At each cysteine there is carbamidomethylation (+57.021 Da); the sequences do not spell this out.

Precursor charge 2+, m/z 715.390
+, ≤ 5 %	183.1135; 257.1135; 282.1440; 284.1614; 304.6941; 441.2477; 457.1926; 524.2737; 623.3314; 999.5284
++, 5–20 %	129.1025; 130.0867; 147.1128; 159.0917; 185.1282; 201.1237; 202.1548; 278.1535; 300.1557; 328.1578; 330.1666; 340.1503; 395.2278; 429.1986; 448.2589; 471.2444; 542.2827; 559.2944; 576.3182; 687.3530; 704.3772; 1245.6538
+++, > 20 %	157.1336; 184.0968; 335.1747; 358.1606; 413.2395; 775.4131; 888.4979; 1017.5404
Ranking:
1. LAK[Succinyl]EIAQQLGMK - confident, 99%
Elemental formula: C62H108N16O20S
Explained intensity: 70%
Bond coverage: 10 of 11
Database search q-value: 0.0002
From protein: NADH dehydrogenase [ubiquinone] 1 alpha subcomplex subunit 10, mitochondrial (Ndufa10, Q99LC3)
Organism: Mus musculus
Neutral mass: 1428.765 Da
Marked peaks: 129.1025 y1-H2O, 130.0867 y1-NH3, 147.1128 y1, 157.1336 a2, 185.1282 b2, 278.1535 y2, 300.1557 internal-AK[Succinyl], 330.1666 internal-K[Succinyl]E-CO, 335.1747 y3, 340.1503 internal-K[Succinyl]E-H2O, 358.1606 internal-K[Succinyl]E, 395.2278 b3-H2O, 413.2395 b3, 429.1986 internal-AK[Succinyl]E, 441.2477 internal-IAQQ, 448.2589 y4, 471.2444 internal-K[Succinyl]EI, 524.2737 b4-H2O, 542.2827 b4, 559.2944 y5-NH3, 576.3182 y5, 623.3314 y10++, 687.3530 y6-NH3, 704.3772 y6, 775.4131 y7, 888.4979 y8, 999.5284 y9-H2O, 1017.5404 y9, 1245.6538 y10

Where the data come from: The material is from Mus musculus. Experimental condition: strain: C57BL/6; material: brain tissue; treatment: sham (saline injection); time: 3 days after surgery; extract: succinyllysine-enriched peptides. Proteolytic enzyme: trypsin. How were the spectra acquired? On Q Exactive HF, using HCD.